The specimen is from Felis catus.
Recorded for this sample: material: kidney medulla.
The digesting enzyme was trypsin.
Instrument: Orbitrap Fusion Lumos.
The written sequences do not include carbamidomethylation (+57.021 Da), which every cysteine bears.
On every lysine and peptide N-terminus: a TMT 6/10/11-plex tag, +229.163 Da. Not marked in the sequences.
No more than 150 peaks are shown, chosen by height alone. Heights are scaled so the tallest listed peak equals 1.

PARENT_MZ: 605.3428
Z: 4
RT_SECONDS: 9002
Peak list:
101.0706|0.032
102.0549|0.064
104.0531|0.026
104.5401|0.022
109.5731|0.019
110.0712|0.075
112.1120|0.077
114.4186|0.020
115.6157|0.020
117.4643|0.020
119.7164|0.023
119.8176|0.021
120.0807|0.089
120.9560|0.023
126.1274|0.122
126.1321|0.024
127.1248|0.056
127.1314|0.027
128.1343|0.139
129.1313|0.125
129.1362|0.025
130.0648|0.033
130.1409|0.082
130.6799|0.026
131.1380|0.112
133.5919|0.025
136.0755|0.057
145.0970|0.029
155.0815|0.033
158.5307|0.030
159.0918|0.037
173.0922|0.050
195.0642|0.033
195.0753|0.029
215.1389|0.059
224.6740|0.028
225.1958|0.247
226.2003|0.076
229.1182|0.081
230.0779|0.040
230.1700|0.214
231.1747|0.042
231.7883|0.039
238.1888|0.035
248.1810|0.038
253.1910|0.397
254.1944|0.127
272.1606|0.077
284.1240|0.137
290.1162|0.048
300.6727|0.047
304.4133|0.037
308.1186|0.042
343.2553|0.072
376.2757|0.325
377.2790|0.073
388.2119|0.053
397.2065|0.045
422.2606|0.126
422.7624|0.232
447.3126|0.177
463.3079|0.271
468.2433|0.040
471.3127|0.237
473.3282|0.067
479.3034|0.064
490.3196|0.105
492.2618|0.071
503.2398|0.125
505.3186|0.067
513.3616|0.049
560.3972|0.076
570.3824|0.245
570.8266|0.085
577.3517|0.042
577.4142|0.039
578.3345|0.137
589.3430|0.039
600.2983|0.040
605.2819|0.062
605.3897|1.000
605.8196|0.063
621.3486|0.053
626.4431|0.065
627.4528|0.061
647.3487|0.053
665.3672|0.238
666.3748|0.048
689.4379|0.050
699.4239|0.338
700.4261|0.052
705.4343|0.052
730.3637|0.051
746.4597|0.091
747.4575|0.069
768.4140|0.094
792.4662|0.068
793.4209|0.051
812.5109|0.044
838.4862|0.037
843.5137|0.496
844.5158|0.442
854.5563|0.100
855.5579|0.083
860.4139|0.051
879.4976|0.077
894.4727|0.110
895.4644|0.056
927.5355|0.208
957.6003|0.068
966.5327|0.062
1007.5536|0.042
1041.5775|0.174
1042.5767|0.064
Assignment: LQVELDNVTGLLTQSDSK, confident
Chemical formula: C99[13C]8H182N24[15N]2O36 | Error: +0.1 ppm | Intensity explained: 36% | Bond coverage: 14 of 17 | Protein: Myosin-9 (MYH9, A0ABI7YXZ1) | Protein positions: 1299-1316 | Protein's organism: Felis catus | Measured neutral mass: 2417.342 Da | Order not shown by the fragments: V8-L11
Assigned peaks: 101.0706: Q immonium | 102.0549: E immonium | 126.1274: tag reporter | 126.1321: tag reporter | 127.1248: tag reporter | 127.1314: tag reporter | 128.1343: tag reporter | 129.1313: tag reporter | 129.1362: tag reporter | 130.1409: tag reporter | 131.1380: tag reporter | 230.1700: tag ion | 231.1747: tag ion isotope | 272.1606: internal-TGL | 343.2553: b1 | 376.2757: y1 | 377.2790: y1 isotope | 388.2119: y5-H2O^2 | 463.3079: y2 | 471.3127: b2 | 570.3824: b3 | 578.3345: y3 | 665.3672: y4 | 666.3748: y4 isotope | 699.4239: b4 | 700.4261: b4 isotope | 793.4209: y5 | 812.5109: b5 | 894.4727: y6 | 927.5355: b6 | 1007.5536: y7 | 1041.5775: b7 | 1042.5767: b7 isotope